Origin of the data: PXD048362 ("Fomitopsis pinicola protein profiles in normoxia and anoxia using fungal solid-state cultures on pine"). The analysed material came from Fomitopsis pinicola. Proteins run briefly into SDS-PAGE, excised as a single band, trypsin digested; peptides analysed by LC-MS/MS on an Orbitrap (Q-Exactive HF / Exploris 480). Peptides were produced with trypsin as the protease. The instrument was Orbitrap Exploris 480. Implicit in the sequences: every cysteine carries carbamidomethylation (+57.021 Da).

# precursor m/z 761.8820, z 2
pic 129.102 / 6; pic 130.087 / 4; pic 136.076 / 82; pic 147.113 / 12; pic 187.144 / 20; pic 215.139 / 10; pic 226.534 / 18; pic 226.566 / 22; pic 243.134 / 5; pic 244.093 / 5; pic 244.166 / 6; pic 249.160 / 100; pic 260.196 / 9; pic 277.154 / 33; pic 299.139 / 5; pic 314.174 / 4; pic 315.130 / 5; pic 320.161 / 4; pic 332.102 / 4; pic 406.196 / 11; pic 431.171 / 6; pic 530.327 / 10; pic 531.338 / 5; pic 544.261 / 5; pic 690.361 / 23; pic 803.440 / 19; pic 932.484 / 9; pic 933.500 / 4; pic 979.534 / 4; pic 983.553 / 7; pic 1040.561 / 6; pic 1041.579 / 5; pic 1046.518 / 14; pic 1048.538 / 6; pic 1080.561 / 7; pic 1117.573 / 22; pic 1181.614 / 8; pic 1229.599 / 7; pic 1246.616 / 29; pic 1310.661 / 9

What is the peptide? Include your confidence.
- YIEANELCGNVIK - 0.99

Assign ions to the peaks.
- y1-H2O, 129.102
- y1-NH3, 130.087
- Imm-Y, 136.076
- y1, 147.113
- int(IE-CO), 215.139
- int(IE), 243.134
- int(NE), 244.093
- a2, 249.160
- y2, 260.196
- b2, 277.154
- int(EAN), 315.130
- int(CGN), 332.102
- b3, 406.196
- int(CGNV), 431.171
- y5, 530.327
- y6, 690.361
- y7, 803.440
- y8, 932.484
- y9, 1046.518
- y10, 1117.573
- y11, 1246.616

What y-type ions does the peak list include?
y1, y2, y5, y6, y7, y8, y9, y10 and y11.

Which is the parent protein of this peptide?
Pyruvate carboxylase (FOMPIDRAFT_1023509, S8FHS0, Fomitopsis schrenkii), residues 915 to 927.

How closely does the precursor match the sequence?
By calculation the m/z is 761.8821, which means an error of -0.2 ppm.

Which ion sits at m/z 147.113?
The signal at m/z 147.113 corresponds to y1, namely the last residue (K), charge 1+.